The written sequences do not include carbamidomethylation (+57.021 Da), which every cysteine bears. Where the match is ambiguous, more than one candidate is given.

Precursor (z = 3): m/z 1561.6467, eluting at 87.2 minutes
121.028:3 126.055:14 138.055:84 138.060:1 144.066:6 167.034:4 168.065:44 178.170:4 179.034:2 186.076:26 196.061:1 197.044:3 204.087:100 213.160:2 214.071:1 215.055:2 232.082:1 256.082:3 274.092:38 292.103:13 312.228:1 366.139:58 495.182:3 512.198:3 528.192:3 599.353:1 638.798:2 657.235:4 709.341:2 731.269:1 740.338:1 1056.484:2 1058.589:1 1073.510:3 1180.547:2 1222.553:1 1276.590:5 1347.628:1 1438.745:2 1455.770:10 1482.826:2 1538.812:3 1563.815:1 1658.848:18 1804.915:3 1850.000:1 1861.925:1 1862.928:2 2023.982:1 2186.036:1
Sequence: VLVAPPSEEANTTK plus an N-glycan near 3227 Da; its composition is open, probability 90%
Identified fragments: 138.06 -> HexNAc fragment oxonium; 144.07 -> HexNAc fragment oxonium; 168.07 -> HexNAc-2H2O oxonium; 186.08 -> HexNAc-H2O oxonium; 204.09 -> HexNAc oxonium; 213.16 -> b_2+; 274.09 -> NeuAc-H2O oxonium; 292.10 -> NeuAc oxonium; 312.23 -> b_3+; 366.14 -> HexHexNAc oxonium; 512.20 -> HexHexNAcFuc oxonium; 528.19 -> Hex2HexNAc oxonium; 657.24 -> HexHexNAcNeuAc oxonium; 1056.48 -> y_10-NH3+; 1073.51 -> y_10+; 1455.77 -> Y0+; 1658.85 -> Y1+; 1804.92 -> Y1+Fuc+; 1861.93 -> Y2+; 1862.93 -> Y2+ iso1; 2023.98 -> Y3+; 2186.04 -> Y4+

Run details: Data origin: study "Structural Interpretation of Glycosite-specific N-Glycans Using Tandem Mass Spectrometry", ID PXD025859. Recorded for this sample: organism: Mus musculus; material: brain; treatment: untreated; extract: C18 desalting, MAX then HILIC glycopeptide enrichment. Peptides were produced with trypsin as the protease. Fragmentation: HCD; instrument: Orbitrap Fusion Lumos.